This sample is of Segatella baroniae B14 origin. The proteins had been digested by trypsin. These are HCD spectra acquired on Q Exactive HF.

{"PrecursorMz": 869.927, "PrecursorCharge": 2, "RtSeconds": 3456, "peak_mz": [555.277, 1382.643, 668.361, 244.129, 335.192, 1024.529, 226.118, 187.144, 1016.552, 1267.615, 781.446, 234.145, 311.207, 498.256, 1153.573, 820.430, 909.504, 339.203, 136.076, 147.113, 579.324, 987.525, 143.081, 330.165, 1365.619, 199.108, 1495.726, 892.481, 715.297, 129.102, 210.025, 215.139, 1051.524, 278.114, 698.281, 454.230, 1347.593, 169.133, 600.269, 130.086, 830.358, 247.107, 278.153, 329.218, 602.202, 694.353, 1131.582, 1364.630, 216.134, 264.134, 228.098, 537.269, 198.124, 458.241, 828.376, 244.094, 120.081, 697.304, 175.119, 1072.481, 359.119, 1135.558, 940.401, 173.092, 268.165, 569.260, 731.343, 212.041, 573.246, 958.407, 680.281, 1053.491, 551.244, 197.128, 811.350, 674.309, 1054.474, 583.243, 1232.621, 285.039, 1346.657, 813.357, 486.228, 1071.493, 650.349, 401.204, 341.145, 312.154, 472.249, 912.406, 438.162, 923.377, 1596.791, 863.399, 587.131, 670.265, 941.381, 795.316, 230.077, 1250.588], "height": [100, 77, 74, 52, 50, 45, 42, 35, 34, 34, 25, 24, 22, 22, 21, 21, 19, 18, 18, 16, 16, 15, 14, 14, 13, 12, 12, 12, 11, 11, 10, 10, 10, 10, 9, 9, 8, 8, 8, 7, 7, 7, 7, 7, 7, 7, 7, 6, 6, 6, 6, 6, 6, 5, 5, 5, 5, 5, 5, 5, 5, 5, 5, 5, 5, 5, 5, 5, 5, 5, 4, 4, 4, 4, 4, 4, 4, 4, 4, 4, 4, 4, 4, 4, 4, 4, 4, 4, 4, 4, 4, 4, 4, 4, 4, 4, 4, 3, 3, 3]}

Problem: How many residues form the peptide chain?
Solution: A total of 16 residues.

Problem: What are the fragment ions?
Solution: 147.113 y_1, 234.145 y_2, 335.192 y_3, 498.256 y_4, 555.277 y_5, 668.361 y_6, 781.446 y_7, 909.504 y_8, 1024.529 y_9, 1153.573 y_10, 1267.615 y_11, 1382.643 y_12, 1495.726 y_13, 143.081 b_2, 244.129 b_3, 830.358 b_8, 958.407 b_9, 1071.493 b_10, 129.102 y_1-H2O, 130.086 y_1-NH3, 537.269 y_5-H2O, 650.349 y_6-H2O, 892.481 y_8-NH3, 1135.558 y_10-H2O, 1250.588 y_11-NH3, 1364.630 y_12-H2O, 1365.619 y_12-NH3, 226.118 b_3-H2O, 339.203 b_4-H2O, 454.230 b_5-H2O, 569.260 b_6-NH3, 940.401 b_9-H2O, 941.381 b_9-NH3, 1053.491 b_10-H2O, 1054.474 b_10-NH3, 216.134 a_3, 173.092 int AT, 187.144 int TI-CO, 197.128 int TI-H2O, 215.139 int TI, 230.077 int DN, 244.094 int NE, 312.154 int TID-H2O, 330.165 int TID, 359.119 int DNE, 401.204 int ATID, 136.076 immonium Y

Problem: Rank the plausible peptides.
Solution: AATIDNEDQILGYTSK
How sure: confident, 99%